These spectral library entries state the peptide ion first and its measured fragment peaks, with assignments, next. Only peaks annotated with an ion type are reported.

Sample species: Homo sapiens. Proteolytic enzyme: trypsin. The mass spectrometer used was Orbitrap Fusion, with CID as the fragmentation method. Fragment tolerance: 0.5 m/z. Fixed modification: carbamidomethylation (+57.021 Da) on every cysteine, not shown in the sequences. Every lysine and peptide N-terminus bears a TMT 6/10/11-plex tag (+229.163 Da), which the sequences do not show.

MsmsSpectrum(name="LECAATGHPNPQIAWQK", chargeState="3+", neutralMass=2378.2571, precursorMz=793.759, mass=[376.28, 504.39, 535.59, 550.29, 641.21, 656.11, 690.30, 753.64, 761.36, 845.49, 874.29, 932.15, 1099.27, 1100.26, 1310.53, 1311.54], rel_int=[20, 13, 31, 17, 100, 28, 27, 39, 44, 19, 21, 16, 41, 30, 13, 11], annotation=["y1", "y2", "b8 2+", "y7 2+", "b10 2+", "y9 2+", "y3", "b12 2+", "y4", "b14 2+", "y5 or y14 2+", "b7", "y7", "y7 M+1", "y9", "y9 M+1"])
Conf.: almost certain, 99%

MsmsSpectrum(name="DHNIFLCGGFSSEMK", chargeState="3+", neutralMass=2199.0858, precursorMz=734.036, mass=[355.18, 376.29, 428.81, 507.30, 594.06, 622.39, 636.27, 695.93, 723.17, 810.35, 838.47, 847.51, 856.25, 912.76], rel_int=[13, 24, 14, 25, 100, 32, 11, 48, 41, 32, 20, 36, 19, 48], annotation=["b4 2+", "y1", "b5 2+", "y2", "b8 2+", "b9 2+", "y3", "b10 2+", "y4", "y5", "b5-H2O or b13-H2O 2+", "b13 2+", "b5", "b14 2+"])
Conf.: almost certain, 99%

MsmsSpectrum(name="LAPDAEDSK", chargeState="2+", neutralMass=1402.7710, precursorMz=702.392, mass=[315.35, 343.32, 376.35, 386.32, 414.36, 415.21, 463.33, 464.34, 578.31, 626.41, 627.52, 690.34, 693.53, 761.49, 778.46, 826.34, 990.49], rel_int=[15, 42, 11, 8, 55, 8, 100, 9, 17, 63, 8, 10, 29, 7, 64, 12, 99], annotation=["a1", "b1", "y1", "a2", "b2", "b2 M+1", "y2", "y2 M+1", "y3", "b4", "b4 M+1", "y4-NH3", "precursor-H2O 2+", "y5-NH3", "y5", "b6", "y7"])
Conf.: almost certain, 99%